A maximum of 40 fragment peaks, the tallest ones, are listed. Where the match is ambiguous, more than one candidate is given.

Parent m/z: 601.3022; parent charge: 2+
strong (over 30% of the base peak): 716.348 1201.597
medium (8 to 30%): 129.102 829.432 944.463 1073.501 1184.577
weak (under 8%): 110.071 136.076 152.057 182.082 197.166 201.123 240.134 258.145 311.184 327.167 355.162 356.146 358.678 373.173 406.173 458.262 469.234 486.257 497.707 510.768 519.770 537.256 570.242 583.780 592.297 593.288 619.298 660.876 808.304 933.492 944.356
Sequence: KEDIPGRHSY (high)
Mods: none | Chemical formula: C52H80N16O17 | Calculated mass: 1200.5887 Da | Error: +0.9 ppm | Matched intensity: 85% | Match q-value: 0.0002 | Source protein: Mast cell carboxypeptidase A (CPA3, P15088) | Location: 107-116 | Order not fixed by the main ion series: G6-R7
Interpreted peaks: 1201.60 = precursor, 716.35 = y6, 1073.50 = y9, 944.46 = y8, 829.43 = y7, 458.26 = a4, 373.17 = b3, 240.13 = b2-18, 933.49 = b8, 486.26 = b4, 258.15 = b2, 592.30 = precursor-18^2+, 406.17 = y3, 355.16 = b3-18, 537.26 = y9^2+, 182.08 = y1, 619.30 = y5, 510.77 = b9^2+, 311.18 = internal PGR, 469.23 = b4-17, 110.07 = imm(H), 358.68 = y6^2+, 136.08 = imm(Y), 356.15 = b3-17

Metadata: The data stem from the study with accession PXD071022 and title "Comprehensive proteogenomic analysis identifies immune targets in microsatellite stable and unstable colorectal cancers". The sample material stems from Homo sapiens. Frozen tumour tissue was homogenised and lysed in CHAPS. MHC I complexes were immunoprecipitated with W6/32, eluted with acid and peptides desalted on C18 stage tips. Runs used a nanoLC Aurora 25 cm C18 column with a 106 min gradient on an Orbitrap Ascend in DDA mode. Sample conditions: material: primary tumor tissue (rectum); clinical group: rectum adenocarcinoma; extract: HLA class I peptides (W6/32 immunoprecipitation). The peptides went into the measurement without being digested by a protease. The instrument was Orbitrap Ascend.